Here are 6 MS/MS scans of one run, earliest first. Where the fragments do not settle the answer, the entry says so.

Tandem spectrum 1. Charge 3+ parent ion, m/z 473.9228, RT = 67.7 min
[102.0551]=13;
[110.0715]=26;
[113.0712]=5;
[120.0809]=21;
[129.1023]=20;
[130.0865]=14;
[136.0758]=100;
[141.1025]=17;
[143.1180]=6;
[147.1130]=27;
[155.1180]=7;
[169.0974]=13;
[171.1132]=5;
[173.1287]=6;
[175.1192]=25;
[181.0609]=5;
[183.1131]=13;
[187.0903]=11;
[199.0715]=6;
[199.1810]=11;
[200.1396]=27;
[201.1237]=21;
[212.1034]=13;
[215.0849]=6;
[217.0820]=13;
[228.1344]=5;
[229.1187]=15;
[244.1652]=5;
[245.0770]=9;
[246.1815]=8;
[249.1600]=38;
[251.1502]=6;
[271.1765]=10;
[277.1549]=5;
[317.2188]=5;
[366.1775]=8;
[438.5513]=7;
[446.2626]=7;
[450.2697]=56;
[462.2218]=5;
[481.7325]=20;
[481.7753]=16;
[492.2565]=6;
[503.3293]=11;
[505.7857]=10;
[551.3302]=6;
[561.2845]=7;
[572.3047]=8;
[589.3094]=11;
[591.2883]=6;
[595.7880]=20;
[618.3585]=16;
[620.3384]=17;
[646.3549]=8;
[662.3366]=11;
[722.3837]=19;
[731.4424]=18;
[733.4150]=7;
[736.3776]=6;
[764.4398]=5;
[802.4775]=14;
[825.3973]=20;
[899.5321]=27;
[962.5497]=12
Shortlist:
  YLN[Deamidated]EPAIDTVKR 95%
Elemental formula: C63H102N16O21
Monoisotopic mass: 1418.7405 Da
Precursor error: +4.2 ppm
Intensity explained: 39%
Neutral mass: 1418.747 Da
What each peak is: [(102.0551, "immonium E"), (136.0758, "immonium Y"), (175.1192, "y1+"), (249.1600, "a2+"), (277.1549, "b2+"), (450.2697, "y8++"), (503.3293, "y4+"), (505.7857, "y9-H2O++"), (572.3047, "y10++"), (618.3585, "y5+"), (620.3384, "y11-NH3++"), (731.4424, "y6+"), (802.4775, "y7+"), (899.5321, "y8+")]

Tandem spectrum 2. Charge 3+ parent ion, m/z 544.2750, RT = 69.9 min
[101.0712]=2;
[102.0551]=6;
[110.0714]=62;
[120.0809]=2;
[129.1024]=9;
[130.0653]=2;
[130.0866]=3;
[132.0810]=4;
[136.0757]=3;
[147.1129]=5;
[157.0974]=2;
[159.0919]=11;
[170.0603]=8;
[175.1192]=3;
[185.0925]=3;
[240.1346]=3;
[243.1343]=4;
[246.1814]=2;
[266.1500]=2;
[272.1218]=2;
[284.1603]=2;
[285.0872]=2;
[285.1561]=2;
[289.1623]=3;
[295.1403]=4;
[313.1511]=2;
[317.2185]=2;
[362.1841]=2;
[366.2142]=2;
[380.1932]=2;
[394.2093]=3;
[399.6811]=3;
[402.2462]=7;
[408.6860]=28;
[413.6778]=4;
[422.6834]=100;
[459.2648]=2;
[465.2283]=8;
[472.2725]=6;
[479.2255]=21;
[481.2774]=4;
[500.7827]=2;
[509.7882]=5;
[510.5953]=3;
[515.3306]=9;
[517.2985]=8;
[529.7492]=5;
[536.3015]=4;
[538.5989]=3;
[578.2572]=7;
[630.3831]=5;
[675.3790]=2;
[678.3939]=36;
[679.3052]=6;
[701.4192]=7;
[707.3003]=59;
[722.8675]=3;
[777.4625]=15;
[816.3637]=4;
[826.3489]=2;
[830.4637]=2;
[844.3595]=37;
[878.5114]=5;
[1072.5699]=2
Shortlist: unidentified
Neutral mass: 1629.803 Da

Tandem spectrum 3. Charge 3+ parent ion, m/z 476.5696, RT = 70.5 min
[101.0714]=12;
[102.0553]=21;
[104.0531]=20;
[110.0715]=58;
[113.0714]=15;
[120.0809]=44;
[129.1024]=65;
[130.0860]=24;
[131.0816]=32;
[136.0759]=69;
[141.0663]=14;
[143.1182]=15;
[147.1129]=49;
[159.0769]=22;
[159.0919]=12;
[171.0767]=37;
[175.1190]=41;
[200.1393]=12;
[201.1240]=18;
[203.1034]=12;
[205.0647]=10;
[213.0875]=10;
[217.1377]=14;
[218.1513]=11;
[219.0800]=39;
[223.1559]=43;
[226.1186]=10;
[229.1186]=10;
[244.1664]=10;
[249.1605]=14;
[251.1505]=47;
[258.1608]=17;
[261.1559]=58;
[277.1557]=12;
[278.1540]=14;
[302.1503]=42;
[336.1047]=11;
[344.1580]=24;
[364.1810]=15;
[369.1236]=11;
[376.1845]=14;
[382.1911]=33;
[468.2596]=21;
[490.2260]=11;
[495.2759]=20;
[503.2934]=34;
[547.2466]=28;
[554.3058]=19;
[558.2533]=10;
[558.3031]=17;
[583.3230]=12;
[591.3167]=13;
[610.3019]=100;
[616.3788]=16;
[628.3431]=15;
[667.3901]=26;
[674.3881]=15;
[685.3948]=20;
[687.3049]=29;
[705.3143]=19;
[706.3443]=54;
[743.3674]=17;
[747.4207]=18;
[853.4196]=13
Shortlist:
  HIMIDLGTGNN[Deamidated]NK 90%
  HIMIDLGTGNNN[Deamidated]K 5%
Elemental formula: C59H98N18O21S
Monoisotopic mass: 1426.6875 Da
Precursor error: -0.3 ppm
Intensity explained: 43%
Neutral mass: 1426.687 Da
What each peak is (best match): [(104.0531, "immonium M"), (110.0715, "immonium H"), (129.1024, "y1-H2O+"), (130.0860, "y1-NH3+"), (131.0816, "y2++"), (147.1129, "y1+"), (223.1559, "a2+"), (251.1505, "b2+"), (261.1559, "y2+"), (344.1580, "y7-H2O++"), (364.1810, "b3-H2O+"), (376.1845, "y3+"), (382.1911, "b3+"), (490.2260, "y4+"), (495.2759, "b4+"), (547.2466, "y5+"), (610.3019, "b5+"), (687.3049, "y7-H2O+"), (705.3143, "y7+")]

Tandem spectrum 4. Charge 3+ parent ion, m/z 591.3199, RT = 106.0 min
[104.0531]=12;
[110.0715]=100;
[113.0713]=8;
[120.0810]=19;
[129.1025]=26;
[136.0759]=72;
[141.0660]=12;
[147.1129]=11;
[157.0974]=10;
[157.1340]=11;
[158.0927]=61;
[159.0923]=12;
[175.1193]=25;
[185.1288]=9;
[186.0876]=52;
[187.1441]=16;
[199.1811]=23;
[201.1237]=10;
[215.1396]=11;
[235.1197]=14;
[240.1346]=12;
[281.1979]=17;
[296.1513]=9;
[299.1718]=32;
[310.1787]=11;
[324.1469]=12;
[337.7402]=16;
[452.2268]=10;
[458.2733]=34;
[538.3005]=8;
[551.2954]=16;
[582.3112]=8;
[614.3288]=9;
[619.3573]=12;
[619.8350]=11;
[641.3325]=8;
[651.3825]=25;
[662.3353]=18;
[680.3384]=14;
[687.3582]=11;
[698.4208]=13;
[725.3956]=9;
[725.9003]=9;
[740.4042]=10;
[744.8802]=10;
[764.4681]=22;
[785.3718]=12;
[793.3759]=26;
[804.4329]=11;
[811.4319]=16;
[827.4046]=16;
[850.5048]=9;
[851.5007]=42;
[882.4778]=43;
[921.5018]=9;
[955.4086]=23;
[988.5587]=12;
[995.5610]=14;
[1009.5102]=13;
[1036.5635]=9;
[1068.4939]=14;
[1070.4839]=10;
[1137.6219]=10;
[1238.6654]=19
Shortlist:
  VGYTITTN[Deamidated]ALDALYKK 75%
Neutral mass: 1770.938 Da
What each peak is: [(129.1025, "a2+"), (136.0759, "immonium Y"), (147.1129, "y1+"), (157.0974, "b2+"), (619.8350, "y11++"), (850.5048, "y7+"), (1036.5635, "y9+"), (1137.6219, "y10+"), (1238.6654, "y11+")]

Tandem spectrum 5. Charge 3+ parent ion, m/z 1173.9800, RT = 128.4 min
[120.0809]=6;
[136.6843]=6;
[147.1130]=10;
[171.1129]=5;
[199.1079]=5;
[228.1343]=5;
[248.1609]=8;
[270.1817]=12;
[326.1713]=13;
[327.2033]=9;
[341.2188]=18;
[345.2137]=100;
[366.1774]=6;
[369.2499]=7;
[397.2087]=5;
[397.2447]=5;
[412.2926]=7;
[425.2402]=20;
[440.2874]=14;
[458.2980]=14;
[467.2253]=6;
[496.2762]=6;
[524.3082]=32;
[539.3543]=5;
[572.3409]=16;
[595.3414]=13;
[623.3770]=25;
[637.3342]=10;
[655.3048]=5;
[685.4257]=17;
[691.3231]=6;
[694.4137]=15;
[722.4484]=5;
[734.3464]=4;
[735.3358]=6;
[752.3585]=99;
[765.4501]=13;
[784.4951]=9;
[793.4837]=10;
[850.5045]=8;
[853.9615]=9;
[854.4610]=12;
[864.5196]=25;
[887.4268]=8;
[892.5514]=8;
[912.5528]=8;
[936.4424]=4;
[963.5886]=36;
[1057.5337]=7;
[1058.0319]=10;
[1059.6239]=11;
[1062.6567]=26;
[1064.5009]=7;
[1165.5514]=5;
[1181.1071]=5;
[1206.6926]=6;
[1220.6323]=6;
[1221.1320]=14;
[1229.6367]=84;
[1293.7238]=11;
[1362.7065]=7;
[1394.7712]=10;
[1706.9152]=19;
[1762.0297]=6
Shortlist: no peptide assigned
Neutral mass: 3518.918 Da

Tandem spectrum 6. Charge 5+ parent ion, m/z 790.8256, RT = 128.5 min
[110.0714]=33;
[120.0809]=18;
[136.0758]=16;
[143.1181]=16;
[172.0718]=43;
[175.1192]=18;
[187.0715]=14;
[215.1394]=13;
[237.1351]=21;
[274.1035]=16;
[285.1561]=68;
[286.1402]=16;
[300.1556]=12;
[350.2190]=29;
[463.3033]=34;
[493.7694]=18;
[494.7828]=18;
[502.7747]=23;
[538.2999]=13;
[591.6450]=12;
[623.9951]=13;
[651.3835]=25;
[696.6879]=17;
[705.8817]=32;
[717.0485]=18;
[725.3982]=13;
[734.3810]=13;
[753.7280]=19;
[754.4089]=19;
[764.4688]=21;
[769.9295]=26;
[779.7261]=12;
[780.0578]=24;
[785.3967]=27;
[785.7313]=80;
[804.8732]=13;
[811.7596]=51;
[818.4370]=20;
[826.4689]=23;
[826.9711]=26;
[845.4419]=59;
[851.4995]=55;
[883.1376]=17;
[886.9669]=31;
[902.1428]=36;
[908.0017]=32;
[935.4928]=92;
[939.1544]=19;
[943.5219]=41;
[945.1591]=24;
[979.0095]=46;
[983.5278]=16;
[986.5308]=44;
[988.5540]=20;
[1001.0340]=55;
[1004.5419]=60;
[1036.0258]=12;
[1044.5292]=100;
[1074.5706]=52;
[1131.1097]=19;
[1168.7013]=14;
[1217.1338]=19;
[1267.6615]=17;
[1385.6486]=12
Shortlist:
  VHILPIDDTIEGLTGDLFDAFLKPYFLEAYRPLR picked at isotope +2 60%
Neutral mass: 3949.092 Da (M+2 peak)
What each peak is: [(110.0714, "immonium H"), (120.0809, "immonium F"), (136.0758, "immonium Y"), (175.1192, "y1+"), (237.1351, "b2+"), (274.1035, "int. TGD"), (286.1402, "int. GDL"), (300.1556, "int. IEG"), (350.2190, "b3+"), (463.3033, "b4+"), (493.7694, "b9-H2O++"), (502.7747, "b9++"), (845.4419, "b16++"), (986.5308, "b9-H2O+"), (1004.5419, "b9+")]

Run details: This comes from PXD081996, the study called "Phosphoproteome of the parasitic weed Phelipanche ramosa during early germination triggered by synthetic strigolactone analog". Conditions of this sample: organism: Phelipanche ramosa; material: seeds. The proteins underwent trypsin digestion. Acquired on Orbitrap Exploris 240 with HCD.